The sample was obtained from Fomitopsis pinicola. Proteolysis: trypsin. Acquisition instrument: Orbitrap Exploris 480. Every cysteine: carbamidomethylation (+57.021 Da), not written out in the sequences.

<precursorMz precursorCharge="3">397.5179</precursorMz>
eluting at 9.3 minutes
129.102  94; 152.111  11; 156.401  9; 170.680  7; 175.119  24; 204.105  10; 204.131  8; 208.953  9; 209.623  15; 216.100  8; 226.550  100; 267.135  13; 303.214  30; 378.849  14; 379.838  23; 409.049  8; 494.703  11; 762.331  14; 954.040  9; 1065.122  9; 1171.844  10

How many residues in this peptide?
10 residues long.

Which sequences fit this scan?
GKNENDDDKR - very high

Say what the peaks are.
303.214 (y2) | 175.119 (y1) | 209.623 (y3²⁺) | 762.331 (y6) | 267.135 (y4²⁺) | 494.703 (y8-NH3²⁺) | 152.111 (y2²⁺)

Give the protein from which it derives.
Eukaryotic translation initiation factor 1A (DAEQUDRAFT_722172, A0A165T859, Daedalea quercina), residues 15 to 24 (shared; other genes: 1).

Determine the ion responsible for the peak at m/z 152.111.
The m/z 152.111 peak is y2²⁺, meaning the last 2 residues (KR), charge 2+.

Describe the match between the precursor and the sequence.
The m/z should be 397.5181 in theory, so the error is -0.4 ppm.